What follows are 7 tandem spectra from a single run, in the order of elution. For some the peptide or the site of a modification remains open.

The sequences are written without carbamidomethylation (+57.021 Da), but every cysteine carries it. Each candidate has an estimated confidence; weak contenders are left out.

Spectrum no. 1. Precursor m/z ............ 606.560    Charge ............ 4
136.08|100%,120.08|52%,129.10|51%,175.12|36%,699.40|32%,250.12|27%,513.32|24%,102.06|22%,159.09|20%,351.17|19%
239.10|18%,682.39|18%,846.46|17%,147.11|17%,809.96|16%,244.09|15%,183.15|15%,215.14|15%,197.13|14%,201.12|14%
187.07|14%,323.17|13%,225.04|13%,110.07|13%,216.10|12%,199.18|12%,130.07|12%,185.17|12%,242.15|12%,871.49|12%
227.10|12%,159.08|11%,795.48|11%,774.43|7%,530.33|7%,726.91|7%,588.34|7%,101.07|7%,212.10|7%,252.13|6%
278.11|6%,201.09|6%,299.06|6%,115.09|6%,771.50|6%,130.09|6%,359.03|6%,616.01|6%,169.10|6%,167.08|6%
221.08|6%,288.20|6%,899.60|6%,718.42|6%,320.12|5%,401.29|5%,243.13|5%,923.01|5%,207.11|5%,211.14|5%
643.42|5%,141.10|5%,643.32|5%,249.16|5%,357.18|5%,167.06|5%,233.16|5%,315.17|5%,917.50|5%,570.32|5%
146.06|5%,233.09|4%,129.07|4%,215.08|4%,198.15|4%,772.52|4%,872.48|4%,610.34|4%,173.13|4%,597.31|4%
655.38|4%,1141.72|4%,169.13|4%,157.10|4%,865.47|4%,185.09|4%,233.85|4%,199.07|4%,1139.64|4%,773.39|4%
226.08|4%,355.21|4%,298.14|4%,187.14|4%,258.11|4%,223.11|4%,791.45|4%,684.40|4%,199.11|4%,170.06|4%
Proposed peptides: {"NYGEN[+0.9840]PEAYNEELKKLELLR": "55%", "NYGENPEAYNEELKKLELLR with an M+1 precursor": "35%", "N[+0.9840]YGENPEAYNEELKKLELLR": "5%"}
Observed mass: 2422.211 Da
Assignments (best match): 136.08 = Imm-Y, 175.12 = y1, 250.12 = a2, 102.06 = Imm-E, 809.96 = y13++, 774.43 = y12++, 530.33 = y4, 278.11 = b2, 771.50 = y6, 288.20 = y2, 899.60 = y7, 401.29 = y3, 923.01 = y15++, 643.42 = y5, 1141.72 = y9, 865.47 = y14-H2O++, 298.14 = internal-PEA, 684.40 = y11-NH3++

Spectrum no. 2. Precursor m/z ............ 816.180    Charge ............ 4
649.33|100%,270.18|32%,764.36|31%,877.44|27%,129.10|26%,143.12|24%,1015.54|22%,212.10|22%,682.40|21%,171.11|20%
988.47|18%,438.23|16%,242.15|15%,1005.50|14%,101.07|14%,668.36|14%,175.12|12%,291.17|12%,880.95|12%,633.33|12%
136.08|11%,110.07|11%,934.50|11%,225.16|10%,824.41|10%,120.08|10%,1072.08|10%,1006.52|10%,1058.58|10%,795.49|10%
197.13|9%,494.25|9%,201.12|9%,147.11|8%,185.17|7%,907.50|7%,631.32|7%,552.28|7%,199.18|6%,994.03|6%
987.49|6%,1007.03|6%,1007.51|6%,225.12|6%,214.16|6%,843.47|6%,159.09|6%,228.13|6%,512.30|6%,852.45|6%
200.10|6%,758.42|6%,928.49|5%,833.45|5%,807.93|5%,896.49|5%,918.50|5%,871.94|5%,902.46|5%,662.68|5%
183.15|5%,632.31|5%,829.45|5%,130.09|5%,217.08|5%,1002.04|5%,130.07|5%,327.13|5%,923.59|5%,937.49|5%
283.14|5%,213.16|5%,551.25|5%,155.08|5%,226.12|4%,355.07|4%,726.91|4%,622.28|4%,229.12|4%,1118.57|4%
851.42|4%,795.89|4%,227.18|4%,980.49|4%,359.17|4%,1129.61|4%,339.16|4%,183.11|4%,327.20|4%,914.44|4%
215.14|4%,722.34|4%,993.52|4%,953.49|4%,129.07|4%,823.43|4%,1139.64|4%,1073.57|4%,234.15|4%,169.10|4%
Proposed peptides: {"GLVLGPIHKNQKDDVAQTDLLQIDPNFGSK with an M+1 precursor": "85%", "GLVLGPIHKNQKDDVAQ[+0.9840]TDLLQIDPNFGSK": "5%"}
Bonds covered: 16 of 29
Observed mass: 3260.691 Da (M+1 peak)
Stretches of unproven order: G1-L2, L4-D14, V15-A16, T18-D19
Assignments (best match): 649.33 = y6, 270.18 = b3, 764.36 = y7, 877.44 = y8, 129.10 = y1-H2O, 143.12 = a2, 1015.54 = b19++, 212.10 = internal-PN, 171.11 = b2, 438.23 = y4, 242.15 = internal-LQ, 1005.50 = y9, 101.07 = Imm-Q, 291.17 = y3, 110.07 = Imm-H, 120.08 = Imm-F, 1072.08 = b20++, 494.25 = y9-H2O++, 201.12 = internal-DL-CO, 147.11 = y1, 185.17 = internal-LV-CO, 907.50 = b17++, 631.32 = y6-H2O, 552.28 = y5, 199.18 = internal-LL-CO, 987.49 = y9-H2O, 1007.03 = b19-NH3++, 214.16 = internal-LQ-CO, 843.47 = b16++, 200.10 = internal-AQ, 758.42 = b14++, 632.31 = y6-NH3, 130.09 = y1-NH3, 217.08 = internal-TD, 327.13 = internal-DPN, 213.16 = internal-LV, 155.08 = internal-GP, 229.12 = internal-DL, 1118.57 = y10, 227.18 = internal-LL, 359.17 = internal-PNF, 234.15 = y2

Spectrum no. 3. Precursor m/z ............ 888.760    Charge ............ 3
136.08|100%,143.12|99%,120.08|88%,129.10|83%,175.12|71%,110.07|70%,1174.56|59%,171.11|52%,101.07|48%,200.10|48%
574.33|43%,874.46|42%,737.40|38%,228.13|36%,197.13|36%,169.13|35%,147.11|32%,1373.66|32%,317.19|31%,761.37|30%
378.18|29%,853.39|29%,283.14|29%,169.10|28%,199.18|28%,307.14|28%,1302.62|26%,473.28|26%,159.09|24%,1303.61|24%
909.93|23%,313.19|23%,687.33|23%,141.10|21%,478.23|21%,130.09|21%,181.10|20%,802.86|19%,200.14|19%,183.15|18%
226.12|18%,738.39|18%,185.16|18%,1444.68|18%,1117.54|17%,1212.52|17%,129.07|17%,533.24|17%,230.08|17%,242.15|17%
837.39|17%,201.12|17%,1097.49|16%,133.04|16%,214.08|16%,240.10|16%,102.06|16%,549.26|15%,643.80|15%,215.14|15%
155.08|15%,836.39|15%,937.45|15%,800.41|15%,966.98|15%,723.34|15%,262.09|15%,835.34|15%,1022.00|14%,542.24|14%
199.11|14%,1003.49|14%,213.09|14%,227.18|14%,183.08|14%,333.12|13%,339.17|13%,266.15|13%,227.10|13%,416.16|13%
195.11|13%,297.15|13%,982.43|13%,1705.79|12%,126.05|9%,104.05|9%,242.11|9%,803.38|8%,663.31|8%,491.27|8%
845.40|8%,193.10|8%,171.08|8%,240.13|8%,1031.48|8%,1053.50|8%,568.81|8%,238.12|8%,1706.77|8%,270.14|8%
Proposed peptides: {"AVGSSMAQLLTCAAQGNEHYTGVAAR with an M+1 precursor": "90%"}
Bonds covered: 18 of 25
Observed mass: 2663.258 Da (M+1 peak)
Stretches of unproven order: A1-V2, S4-M6, A7-L9, G22-V23
Assignments: 136.08 = Imm-Y, 143.12 = a2, 175.12 = y1, 110.07 = Imm-H, 1174.56 = y11, 171.11 = b2, 101.07 = Imm-Q, 200.10 = internal-AQ, 574.33 = y6, 874.46 = y8, 737.40 = y7, 228.13 = b3, 197.13 = internal-LT-H2O, 1373.66 = y13, 317.19 = y3, 853.39 = y16++, 199.18 = internal-LL-CO, 1302.62 = y12, 473.28 = y5, 909.93 = y17++, 313.19 = internal-AQL, 687.33 = y13++, 802.86 = y15++, 200.14 = a3, 1444.68 = y14, 1117.54 = y10, 533.24 = b6, 242.15 = internal-QL, 133.04 = Imm-C(cam), 102.06 = Imm-E, 215.14 = internal-LT, 262.09 = internal-TC, 1022.00 = y19-NH3++, 1003.49 = y9, 227.18 = internal-LL, 333.12 = internal-TCA, 297.15 = b4-H2O, 1705.79 = y16, 104.05 = Imm-M

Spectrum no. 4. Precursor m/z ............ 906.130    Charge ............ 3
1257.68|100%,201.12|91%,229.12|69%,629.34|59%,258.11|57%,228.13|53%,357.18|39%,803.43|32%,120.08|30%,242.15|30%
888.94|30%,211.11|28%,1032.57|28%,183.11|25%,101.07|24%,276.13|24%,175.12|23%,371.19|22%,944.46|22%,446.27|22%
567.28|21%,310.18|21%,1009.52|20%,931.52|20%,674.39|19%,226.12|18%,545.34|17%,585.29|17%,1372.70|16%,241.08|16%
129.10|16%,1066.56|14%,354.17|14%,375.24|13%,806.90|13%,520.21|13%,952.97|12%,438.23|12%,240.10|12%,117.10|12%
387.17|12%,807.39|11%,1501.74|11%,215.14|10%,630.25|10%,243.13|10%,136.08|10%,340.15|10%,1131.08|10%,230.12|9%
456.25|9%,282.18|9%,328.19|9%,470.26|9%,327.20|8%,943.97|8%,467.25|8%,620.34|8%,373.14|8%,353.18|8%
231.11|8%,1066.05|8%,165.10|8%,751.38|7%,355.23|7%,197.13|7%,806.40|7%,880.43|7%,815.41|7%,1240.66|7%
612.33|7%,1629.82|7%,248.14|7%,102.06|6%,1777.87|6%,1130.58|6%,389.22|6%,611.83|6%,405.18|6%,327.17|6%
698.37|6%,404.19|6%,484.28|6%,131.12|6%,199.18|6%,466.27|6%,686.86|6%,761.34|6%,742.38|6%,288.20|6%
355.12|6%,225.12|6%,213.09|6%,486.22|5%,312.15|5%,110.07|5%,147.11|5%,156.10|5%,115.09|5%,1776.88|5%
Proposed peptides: {"EVVQEILQFQEDPQTKEEVASLR with an M+1 precursor": "90%"}
Bonds covered: 20 of 22
Observed mass: 2715.368 Da (M+1 peak)
Stretches of unproven order: E1-V2, P13-Q14
Assignments: 1257.68 = y11, 201.12 = a2, 229.12 = b2, 629.34 = y11++, 258.11 = internal-QE, 228.13 = internal-VQ, 357.18 = internal-VQE, 803.43 = y7, 120.08 = Imm-F, 242.15 = internal-LQ, 888.94 = y15++, 211.11 = b2-H2O, 1032.57 = y9, 101.07 = Imm-Q, 276.13 = internal-QF, 175.12 = y1, 371.19 = internal-QEI, 944.46 = y16-NH3++, 446.27 = y4, 567.28 = b5-H2O, 310.18 = b3-H2O, 1009.52 = y17++, 931.52 = y8, 674.39 = y6, 226.12 = internal-PQ, 545.34 = y5, 585.29 = b5, 1372.70 = y12, 1066.56 = y18++ isotope, 375.24 = y3, 806.90 = y14-NH3++, 520.21 = internal-FQED, 952.97 = y16++, 438.23 = b4-H2O, 240.10 = internal-QE-H2O, 387.17 = internal-FQE-H2O, 1501.74 = y13, 215.14 = internal-EI-CO, 243.13 = internal-EI, 1131.08 = y19++ isotope, 230.12 = internal-QT, 456.25 = b4, 328.19 = b3, 470.26 = internal-VQEI, 327.20 = internal-VVQ, 943.97 = y16-H2O++, 620.34 = y11-H2O++, 373.14 = internal-QED, 353.18 = internal-QEI-H2O, 1066.05 = y18++, 751.38 = y13++, 355.23 = internal-ILQ, 806.40 = y14-H2O++, 880.43 = y15-NH3++, 815.41 = y14++, 1240.66 = y11-NH3, 1629.82 = y14, 248.14 = internal-QF-CO, 102.06 = a1, 1130.58 = y19++, 389.22 = internal-LQF, 405.18 = internal-FQE, 327.17 = internal-PQT, 698.37 = b6, 404.19 = internal-QFQ, 466.27 = y8++, 686.86 = y12++, 742.38 = y13-H2O++, 288.20 = y2, 355.12 = internal-QED-H2O, 225.12 = internal-EI-H2O, 213.09 = internal-DP, 1776.88 = y15

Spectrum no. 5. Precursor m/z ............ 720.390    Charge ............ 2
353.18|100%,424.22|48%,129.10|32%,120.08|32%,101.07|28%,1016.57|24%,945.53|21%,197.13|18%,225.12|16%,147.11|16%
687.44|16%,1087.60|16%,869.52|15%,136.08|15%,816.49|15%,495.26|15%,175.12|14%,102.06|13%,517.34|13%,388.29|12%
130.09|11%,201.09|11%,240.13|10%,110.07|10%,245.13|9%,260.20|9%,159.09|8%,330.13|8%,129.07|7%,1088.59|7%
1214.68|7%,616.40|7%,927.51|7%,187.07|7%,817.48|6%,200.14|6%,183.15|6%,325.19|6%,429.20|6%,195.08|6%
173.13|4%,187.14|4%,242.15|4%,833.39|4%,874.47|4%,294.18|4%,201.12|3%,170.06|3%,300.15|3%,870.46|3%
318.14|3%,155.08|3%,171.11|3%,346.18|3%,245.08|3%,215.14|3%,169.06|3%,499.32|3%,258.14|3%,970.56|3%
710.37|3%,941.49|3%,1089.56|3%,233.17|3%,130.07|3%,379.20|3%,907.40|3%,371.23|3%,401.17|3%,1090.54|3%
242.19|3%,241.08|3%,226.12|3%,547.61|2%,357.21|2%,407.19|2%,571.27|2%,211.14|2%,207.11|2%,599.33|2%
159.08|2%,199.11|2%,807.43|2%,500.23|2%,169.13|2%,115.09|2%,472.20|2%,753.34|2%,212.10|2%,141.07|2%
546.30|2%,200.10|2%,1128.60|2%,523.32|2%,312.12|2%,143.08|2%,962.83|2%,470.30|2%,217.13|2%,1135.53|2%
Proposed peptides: {"[-17.0265]-QLQAAEEAVEKLK": "99%"}
Bonds covered: 11 of 12
Observed mass: 1438.765 Da
Stretches of unproven order: Q1-L2
Assignments: 353.18 = b3, 424.22 = b4, 129.10 = y1-H2O, 101.07 = Imm-Q, 1016.57 = y9, 945.53 = y8, 197.13 = a2, 225.12 = b2, 147.11 = y1, 687.44 = y6, 1087.60 = y10, 816.49 = y7, 495.26 = b5, 102.06 = Imm-E, 517.34 = y4, 388.29 = y3, 130.09 = y1-NH3, 201.09 = internal-AE, 240.13 = internal-EK-H2O, 260.20 = y2, 330.13 = internal-AEE, 616.40 = y5, 927.51 = y8-H2O, 325.19 = a3, 429.20 = internal-EEAV, 242.15 = internal-LQ, 300.15 = internal-EAV, 171.11 = internal-AV, 499.32 = y4-H2O, 258.14 = internal-EK, 371.23 = internal-EKL, 401.17 = internal-AAEE, 242.19 = y2-H2O, 357.21 = internal-VEK, 407.19 = b4-NH3, 207.11 = b2-H2O, 599.33 = y11-H2O++, 115.09 = internal-AA-CO, 753.34 = b7, 200.10 = internal-QA, 312.12 = internal-AEE-H2O, 143.08 = internal-AA, 470.30 = internal-VEKL

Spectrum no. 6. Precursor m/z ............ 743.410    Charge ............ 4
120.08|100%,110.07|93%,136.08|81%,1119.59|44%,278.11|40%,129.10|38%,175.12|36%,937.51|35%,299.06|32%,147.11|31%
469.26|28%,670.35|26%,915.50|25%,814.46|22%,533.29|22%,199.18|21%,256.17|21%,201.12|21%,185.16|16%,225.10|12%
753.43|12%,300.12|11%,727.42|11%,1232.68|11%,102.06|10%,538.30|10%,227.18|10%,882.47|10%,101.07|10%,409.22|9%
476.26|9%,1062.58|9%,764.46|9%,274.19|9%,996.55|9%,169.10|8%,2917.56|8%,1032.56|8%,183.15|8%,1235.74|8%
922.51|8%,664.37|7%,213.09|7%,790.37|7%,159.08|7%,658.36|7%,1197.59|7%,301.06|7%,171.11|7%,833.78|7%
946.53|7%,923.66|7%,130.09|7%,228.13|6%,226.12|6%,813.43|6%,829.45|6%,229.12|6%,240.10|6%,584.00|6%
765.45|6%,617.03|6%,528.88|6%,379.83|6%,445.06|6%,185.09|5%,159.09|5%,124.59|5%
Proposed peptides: {"[+42.0106]-LGENIIPYVADGAKAAILGFTSPVWAVR": "85%"}
Bonds covered: 9 of 27
Observed mass: 2969.611 Da
Stretches of unproven order: L1-A16, P23-A26
Assignments: 120.08 = Imm-F, 136.08 = Imm-Y, 1119.59 = y10, 175.12 = y1, 915.50 = y8, 814.46 = y7, 256.17 = internal-AAI, 727.42 = y6, 1232.68 = y11, 102.06 = Imm-E, 1062.58 = y9, 274.19 = y2, 664.37 = b6-H2O, 946.53 = b19-NH3++, 813.43 = b16++, 159.09 = Imm-W

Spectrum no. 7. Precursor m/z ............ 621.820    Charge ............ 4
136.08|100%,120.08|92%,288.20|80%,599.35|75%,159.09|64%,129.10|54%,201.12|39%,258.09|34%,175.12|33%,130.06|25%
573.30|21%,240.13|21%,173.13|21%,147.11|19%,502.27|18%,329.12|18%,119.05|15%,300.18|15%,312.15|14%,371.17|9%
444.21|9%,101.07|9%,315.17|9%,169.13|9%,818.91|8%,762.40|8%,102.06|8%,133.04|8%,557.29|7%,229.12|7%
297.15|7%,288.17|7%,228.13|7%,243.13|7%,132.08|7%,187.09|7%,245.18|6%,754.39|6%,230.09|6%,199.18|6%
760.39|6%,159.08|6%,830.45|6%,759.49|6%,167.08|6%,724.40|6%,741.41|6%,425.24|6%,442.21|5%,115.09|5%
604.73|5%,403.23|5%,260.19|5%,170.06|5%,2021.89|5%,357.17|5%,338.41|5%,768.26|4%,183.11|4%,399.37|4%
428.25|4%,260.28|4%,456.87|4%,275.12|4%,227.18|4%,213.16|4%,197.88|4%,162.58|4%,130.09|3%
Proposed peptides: {"EKLDQLKQEFEFWYPVDLR with an M+1 precursor": "55%", "EKLDQLKQ[+0.9840]EFEFWYPVDLR": "25%", "EKLDQ[+0.9840]LKQEFEFWYPVDLR": "15%"}
Observed mass: 2483.251 Da (M+1 peak)
Assignments (best match): 136.08 = Imm-Y, 120.08 = Imm-F, 288.20 = y2, 599.35 = y5, 159.09 = Imm-W, 201.12 = internal-LD-CO, 175.12 = y1, 240.13 = b2-H2O, 300.18 = y5++, 312.15 = internal-PVD, 101.07 = Imm-Q, 102.06 = a1, 229.12 = internal-LD, 425.24 = internal-PVDL, 403.23 = y3, 357.17 = internal-LDQ, 428.25 = b7++

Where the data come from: organism=Homo sapiens. Sample details: strain: ZR-75-1; material: cultured breast cancer cells; health: breast carcinoma cell line; method: label-free LC-MS/MS, Q Exactive. For digestion, trypsin was used. Ion dissociation was performed by HCD.